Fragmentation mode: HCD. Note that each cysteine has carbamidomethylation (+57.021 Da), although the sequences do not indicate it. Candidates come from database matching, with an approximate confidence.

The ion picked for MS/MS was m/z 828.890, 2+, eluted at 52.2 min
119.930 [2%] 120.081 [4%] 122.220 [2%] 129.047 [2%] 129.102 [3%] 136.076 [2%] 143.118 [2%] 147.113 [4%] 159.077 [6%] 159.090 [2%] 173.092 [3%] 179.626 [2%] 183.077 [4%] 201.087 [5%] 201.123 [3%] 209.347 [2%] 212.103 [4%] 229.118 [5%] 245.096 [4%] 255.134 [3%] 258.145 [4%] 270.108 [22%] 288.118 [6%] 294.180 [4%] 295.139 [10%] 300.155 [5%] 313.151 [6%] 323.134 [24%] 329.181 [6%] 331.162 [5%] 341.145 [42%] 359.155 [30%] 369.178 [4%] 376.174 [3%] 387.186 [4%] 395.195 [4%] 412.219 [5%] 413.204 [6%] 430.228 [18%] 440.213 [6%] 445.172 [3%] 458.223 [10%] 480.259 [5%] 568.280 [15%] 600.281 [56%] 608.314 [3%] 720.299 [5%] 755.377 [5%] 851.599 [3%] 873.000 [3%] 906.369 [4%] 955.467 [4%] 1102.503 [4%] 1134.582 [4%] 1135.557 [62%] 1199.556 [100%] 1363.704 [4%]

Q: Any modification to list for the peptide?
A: Yes, it bears oxidation on M7.

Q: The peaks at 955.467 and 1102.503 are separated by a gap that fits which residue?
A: Difference 147.036, in line with methionine (M) with oxidation (residue mass 147.035).

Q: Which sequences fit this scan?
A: EASAVPM(+15.99)AEFQWFK
Match confidence: 0.99

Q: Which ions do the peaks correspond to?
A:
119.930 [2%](none) 120.081 [4%](F immonium) 122.220 [2%](none) 129.047 [2%](none) 129.102 [3%](y1-H2O) 136.076 [2%](none) 143.118 [2%](none) 147.113 [4%](y1) 159.077 [6%](internal-AS) 159.090 [2%](W immonium) 173.092 [3%](a2) 179.626 [2%](none) 183.077 [4%](b2-H2O) 201.087 [5%](b2) 201.123 [3%](none) 209.347 [2%](none) 212.103 [4%](none) 229.118 [5%](none) 245.096 [4%](internal-PM(+15.99)) 255.134 [3%](none) 258.145 [4%](internal-SAV) 270.108 [22%](b3-H2O) 288.118 [6%](b3) 294.180 [4%](y2) 295.139 [10%](none) 300.155 [5%](none) 313.151 [6%](none) 323.134 [24%](none) 329.181 [6%](internal-ASAV) 331.162 [5%](a4) 341.145 [42%](b4-H2O) 359.155 [30%](b4) 369.178 [4%](none) 376.174 [3%](none) 387.186 [4%](none) 395.195 [4%](none) 412.219 [5%](none) 413.204 [6%](none) 430.228 [18%](a5) 440.213 [6%](b5-H2O) 445.172 [3%](internal-PM(+15.99)AE) 458.223 [10%](b5) 480.259 [5%](y3) 568.280 [15%](y9-CH4SO^2) 600.281 [56%](y9^2) 608.314 [3%](y4) 720.299 [5%](internal-PM(+15.99)AEFQ) 755.377 [5%](y5) 851.599 [3%](none) 873.000 [3%](none) 906.369 [4%](none) 955.467 [4%](y7) 1102.503 [4%](y8) 1134.582 [4%](none) 1135.557 [62%](y9-CH4SO) 1199.556 [100%](y9) 1363.704 [4%](none)

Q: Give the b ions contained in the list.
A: b2, b3, b4 and b5.

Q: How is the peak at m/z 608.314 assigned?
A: That peak, m/z 608.314, is y4: the last 4 residues (QWFK), charge 1+.